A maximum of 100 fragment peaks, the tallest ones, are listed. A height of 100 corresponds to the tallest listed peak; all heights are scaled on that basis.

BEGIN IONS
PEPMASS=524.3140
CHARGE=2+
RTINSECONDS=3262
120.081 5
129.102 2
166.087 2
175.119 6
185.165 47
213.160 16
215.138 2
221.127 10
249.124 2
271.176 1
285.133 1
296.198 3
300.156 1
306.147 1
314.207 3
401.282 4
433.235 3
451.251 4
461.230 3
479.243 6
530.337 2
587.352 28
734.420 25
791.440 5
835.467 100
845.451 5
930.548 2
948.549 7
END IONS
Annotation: immonium F at 120.081, y1 at 175.119, a2 at 185.165, b2 at 213.160, internal-IT at 215.138, internal-TF-28 at 221.127, internal-TF at 249.124, y2-17 at 271.176, b3-18 at 296.198, internal-GEL at 300.156, internal-TFG at 306.147, b3 at 314.207, y5 at 587.352, y6 at 734.420, y7 at 835.467, y8-18 at 930.548, y8 at 948.549
Call: VITFGELLR (confidence 99%)
PTMs: none; Formula: C49H82N12O13; Monoisotopic mass: 1046.6124 Da; Intensity explained: 88%; Cleavages seen: 5 of 8; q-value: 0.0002

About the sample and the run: Digested with trypsin.